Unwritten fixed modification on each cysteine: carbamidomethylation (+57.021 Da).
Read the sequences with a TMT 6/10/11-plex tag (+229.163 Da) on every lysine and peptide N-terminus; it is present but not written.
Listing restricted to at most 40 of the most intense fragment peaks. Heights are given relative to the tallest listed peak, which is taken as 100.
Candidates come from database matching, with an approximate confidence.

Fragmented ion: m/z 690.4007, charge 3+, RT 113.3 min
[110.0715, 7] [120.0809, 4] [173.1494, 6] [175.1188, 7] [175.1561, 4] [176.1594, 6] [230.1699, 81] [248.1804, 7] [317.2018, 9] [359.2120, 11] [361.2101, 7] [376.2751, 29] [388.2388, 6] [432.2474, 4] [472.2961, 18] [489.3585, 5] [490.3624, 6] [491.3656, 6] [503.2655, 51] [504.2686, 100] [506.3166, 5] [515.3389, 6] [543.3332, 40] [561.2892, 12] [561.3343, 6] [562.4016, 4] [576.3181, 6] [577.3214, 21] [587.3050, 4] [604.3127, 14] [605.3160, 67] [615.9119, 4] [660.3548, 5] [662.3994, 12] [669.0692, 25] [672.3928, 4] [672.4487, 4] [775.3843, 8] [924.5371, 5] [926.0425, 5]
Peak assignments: 230.1699 cleaved tag, 361.2101 b1+, 376.2751 y1+, 432.2474 b2+, 660.3548 b4+, 669.0692 precursor-CH4SO+++, 775.3843 b5+
Best match: MALDDM[Oxidation]ISTLKK - 0.90
Monoisotopic mass: 2068.1881 Da; Error: -3.8 ppm; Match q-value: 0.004; From protein: T-complex protein 1 subunit gamma (Cct3, P80318); Position in protein: 128-139; Taxon: Mus musculus; Neutral mass: 2068.180 Da; Stretches of unproven order: L3-D4, M6-K11

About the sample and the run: Taxonomy: Mus musculus. The sample: material: primary lung fibroblasts; tmt channels: control, hypoosmotic, hyperosmotic, low temperature, high temperature (duplicates) mixed in one run. Peptides were generated by digestion with trypsin. The peptide ions were fragmented by HCD; the mass spectrometer was Q Exactive.